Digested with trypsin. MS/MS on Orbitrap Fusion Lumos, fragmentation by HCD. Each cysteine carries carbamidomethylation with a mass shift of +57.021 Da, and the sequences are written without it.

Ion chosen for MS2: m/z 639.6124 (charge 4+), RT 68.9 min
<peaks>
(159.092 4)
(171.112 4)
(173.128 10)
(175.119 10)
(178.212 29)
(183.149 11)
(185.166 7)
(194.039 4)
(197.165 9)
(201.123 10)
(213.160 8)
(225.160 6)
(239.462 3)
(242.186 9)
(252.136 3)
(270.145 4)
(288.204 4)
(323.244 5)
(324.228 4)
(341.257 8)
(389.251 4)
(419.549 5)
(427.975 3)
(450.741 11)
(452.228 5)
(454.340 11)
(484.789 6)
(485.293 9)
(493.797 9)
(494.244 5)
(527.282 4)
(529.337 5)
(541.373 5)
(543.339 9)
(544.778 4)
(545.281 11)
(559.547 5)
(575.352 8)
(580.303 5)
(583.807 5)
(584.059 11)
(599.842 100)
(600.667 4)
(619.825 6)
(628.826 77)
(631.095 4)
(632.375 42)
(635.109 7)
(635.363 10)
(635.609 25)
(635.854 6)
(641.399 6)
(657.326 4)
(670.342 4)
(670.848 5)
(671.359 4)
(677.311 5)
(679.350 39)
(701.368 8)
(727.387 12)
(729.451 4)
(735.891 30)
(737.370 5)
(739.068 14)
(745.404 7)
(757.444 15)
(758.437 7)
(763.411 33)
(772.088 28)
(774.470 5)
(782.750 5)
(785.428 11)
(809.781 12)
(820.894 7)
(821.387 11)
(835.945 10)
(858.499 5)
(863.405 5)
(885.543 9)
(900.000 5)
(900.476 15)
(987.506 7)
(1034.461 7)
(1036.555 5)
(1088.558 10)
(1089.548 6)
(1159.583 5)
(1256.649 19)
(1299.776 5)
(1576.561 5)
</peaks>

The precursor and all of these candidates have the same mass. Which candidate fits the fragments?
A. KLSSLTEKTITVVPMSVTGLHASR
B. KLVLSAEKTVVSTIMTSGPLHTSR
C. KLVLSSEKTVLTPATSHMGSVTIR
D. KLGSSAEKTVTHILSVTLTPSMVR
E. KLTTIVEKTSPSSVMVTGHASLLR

C: KLVLSSEKTVLTPATSHMGSVTIR.

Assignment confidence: 99%
Assigned peaks: 173.128 internal LS-28 | 175.119 y1 | 185.166 internal LV-28 | 201.123 internal LS | 213.160 internal LV | 225.160 b2-17 | 242.186 b2 | 252.136 internal TPA-18 | 270.145 internal TPA | 288.204 y2 | 323.244 b3-18 | 324.228 b3-17 | 341.257 b3 | 389.251 y3 | 419.549 y12^3 | 450.741 y8^2 | 454.340 b4 | 484.789 b9-18^2 | 485.293 b9-17^2 | 493.797 b9^2 | 541.373 b5 | 543.339 b10^2 | 544.778 y10^2 | 575.352 y5 | 580.303 y11^2 | 619.825 y12-18^2 | 628.826 y12^2 | 632.375 y6 | 635.109 parent-18^4 | 635.363 parent-17^4 | 635.609 parent-17^4 13C | 635.854 parent-17^4 13C2 | 641.399 b12-18^2 | 670.342 y13-18^2 | 670.848 y13-17^2 | 679.350 y13^2 | 701.368 y20^3 | 727.387 y14-17^2 | 729.451 a7 | 735.891 y14^2 | 739.068 y21^3 | 745.404 y7-18 | 757.444 b7 | 763.411 y7 | 772.088 y22^3 | 785.428 y15^2 | 809.781 y23^3 | 835.945 y16^2 | 885.543 b8 | 900.000 y17^2 | 900.476 y8 | 987.506 y9 | 1088.558 y10 | 1159.583 y11 | 1256.649 y12 | 1299.776 b12